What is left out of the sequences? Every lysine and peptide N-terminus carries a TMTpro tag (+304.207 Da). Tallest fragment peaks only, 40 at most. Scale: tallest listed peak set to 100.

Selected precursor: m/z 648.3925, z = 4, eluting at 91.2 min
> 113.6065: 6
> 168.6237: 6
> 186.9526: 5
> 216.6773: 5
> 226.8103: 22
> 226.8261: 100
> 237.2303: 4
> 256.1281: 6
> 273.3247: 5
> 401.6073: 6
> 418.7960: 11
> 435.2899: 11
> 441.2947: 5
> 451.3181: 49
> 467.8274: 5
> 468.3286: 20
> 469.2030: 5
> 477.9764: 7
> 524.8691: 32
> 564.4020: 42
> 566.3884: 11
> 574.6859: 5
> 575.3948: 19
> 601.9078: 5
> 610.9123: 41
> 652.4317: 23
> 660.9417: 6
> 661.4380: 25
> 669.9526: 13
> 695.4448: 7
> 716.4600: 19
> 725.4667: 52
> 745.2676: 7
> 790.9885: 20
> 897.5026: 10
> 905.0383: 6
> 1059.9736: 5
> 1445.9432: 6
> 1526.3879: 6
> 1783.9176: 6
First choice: KVVITATQMLDSMIK (99%)
Chemical formula: C97[13C]21H207N21[15N]6O31S2
Share of listed intensity explained: 61%
Observed mass: 2589.541 Da
Residues whose order the peaks leave open: K1-V2
Fragment assignments: 725.4667 (b(8)(2+)), 451.3181 (y(1)), 564.4020 (y(2)), 610.9123 (b(6)(2+)), 524.8691 (b(4)(2+)), 661.4380 (b(7)(2+)), 652.4317 (b(7)-18(2+)), 468.3286 (b(3)(2+)), 790.9885 (b(9)(2+)), 716.4600 (b(8)-18(2+)), 575.3948 (b(5)(2+)), 566.3884 (b(5)-18(2+)), 418.7960 (b(2)(2+)), 897.5026 (y(5)), 695.4448 (y(3)), 905.0383 (b(11)(2+)), 601.9078 (b(6)-18(2+))

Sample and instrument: The digesting enzyme was trypsin. Instrument | Orbitrap Fusion Lumos.